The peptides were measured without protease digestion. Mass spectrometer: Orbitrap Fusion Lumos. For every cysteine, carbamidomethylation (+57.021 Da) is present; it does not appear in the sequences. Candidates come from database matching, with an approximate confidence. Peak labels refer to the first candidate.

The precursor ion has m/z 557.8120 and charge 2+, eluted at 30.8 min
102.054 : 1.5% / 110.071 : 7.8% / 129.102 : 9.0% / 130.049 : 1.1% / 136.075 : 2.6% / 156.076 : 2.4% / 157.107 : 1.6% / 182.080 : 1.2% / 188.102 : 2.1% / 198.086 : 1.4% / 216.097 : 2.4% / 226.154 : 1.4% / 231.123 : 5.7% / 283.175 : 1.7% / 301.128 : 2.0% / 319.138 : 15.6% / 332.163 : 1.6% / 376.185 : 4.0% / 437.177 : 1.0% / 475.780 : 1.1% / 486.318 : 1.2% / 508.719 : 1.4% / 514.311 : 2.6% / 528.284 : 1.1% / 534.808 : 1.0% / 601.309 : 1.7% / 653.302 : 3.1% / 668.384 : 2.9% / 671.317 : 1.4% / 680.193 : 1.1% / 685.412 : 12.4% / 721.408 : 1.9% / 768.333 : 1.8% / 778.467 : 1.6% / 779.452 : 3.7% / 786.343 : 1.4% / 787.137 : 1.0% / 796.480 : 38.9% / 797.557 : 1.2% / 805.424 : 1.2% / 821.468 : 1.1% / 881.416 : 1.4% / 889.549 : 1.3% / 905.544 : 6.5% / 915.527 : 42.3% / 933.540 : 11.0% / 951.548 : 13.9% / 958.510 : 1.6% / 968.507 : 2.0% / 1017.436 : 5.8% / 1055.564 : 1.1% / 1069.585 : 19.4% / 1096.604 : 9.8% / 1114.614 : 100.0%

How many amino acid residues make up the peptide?
Residues: 9.

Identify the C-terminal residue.
Tyrosine, written Y.

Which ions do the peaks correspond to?
mz,ion
1114.614,precursor+
915.527,b8-H2O+
796.480,b7+
319.138,y2+
933.540,b8+
110.071,imm(H)
905.544,a8+
779.452,b7-NH3+
668.384,b6+
136.075,imm(Y)
514.311,b4+
301.128,y2-H2O+
283.175,internal PGK
601.309,y5+
958.510,y8+
778.467,b7-H2O+
182.080,y1+
486.318,a4+

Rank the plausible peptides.
RPIFPGKHY (prob. 0.99)